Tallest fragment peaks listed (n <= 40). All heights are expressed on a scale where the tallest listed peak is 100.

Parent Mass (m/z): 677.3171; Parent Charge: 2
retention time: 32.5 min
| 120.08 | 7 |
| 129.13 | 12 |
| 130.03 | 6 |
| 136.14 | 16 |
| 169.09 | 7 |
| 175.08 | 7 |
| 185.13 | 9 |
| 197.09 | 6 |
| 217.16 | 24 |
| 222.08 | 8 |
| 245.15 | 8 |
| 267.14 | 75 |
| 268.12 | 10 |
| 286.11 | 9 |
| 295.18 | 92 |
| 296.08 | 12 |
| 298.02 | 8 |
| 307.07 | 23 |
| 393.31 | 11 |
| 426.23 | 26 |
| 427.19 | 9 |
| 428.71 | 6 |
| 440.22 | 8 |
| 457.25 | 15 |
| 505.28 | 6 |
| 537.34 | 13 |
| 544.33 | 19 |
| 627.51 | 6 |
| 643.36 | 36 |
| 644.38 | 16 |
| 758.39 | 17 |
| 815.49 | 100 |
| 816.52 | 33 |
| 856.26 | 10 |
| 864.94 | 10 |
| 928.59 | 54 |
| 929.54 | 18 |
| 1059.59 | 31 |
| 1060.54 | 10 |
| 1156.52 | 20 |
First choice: MYMIGDVSPNAR
Confidence in the match: very strong
Next best: nothing close
Mods: none; Monoisotopic mass: 1352.6217 Da; Matched intensity: 72%; Cleavages seen: 8 of 11; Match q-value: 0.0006; Source protein: Methionine aminopeptidase (map, B8I1L6); Measured neutral mass: 1352.620 Da; Order not shown by the fragments: M1-Y2, P9-A11
Assigned peaks:
| 120.08 | 7 | [?]
| 129.13 | 12 | [?]
| 130.03 | 6 | [?]
| 136.14 | 16 | [Y immonium]
| 169.09 | 7 | [?]
| 175.08 | 7 | [y1]
| 185.13 | 9 | [?]
| 197.09 | 6 | [?]
| 217.16 | 24 | [?]
| 222.08 | 8 | [?]
| 245.15 | 8 | [?]
| 267.14 | 75 | [a2]
| 268.12 | 10 | [?]
| 286.11 | 9 | [?]
| 295.18 | 92 | [b2]
| 296.08 | 12 | [?]
| 298.02 | 8 | [?]
| 307.07 | 23 | [?]
| 393.31 | 11 | [?]
| 426.23 | 26 | [b3]
| 427.19 | 9 | [b3 iso1]
| 428.71 | 6 | [?]
| 440.22 | 8 | [y4-NH3]
| 457.25 | 15 | [y4]
| 505.28 | 6 | [?]
| 537.34 | 13 | [?]
| 544.33 | 19 | [y5]
| 627.51 | 6 | [?]
| 643.36 | 36 | [y6]
| 644.38 | 16 | [y6 iso1]
| 758.39 | 17 | [y7]
| 815.49 | 100 | [y8]
| 816.52 | 33 | [y8 iso1]
| 856.26 | 10 | [?]
| 864.94 | 10 | [?]
| 928.59 | 54 | [y9]
| 929.54 | 18 | [y9 iso1]
| 1059.59 | 31 | [y10]
| 1060.54 | 10 | [y10 iso1]
| 1156.52 | 20 | [?]

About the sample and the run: The peptides come from proteins digested with trypsin. Peptides were fragmented with HCD and the spectra were recorded on LTQ Orbitrap Elite. Expect fragment mass errors of up to 0.5 m/z.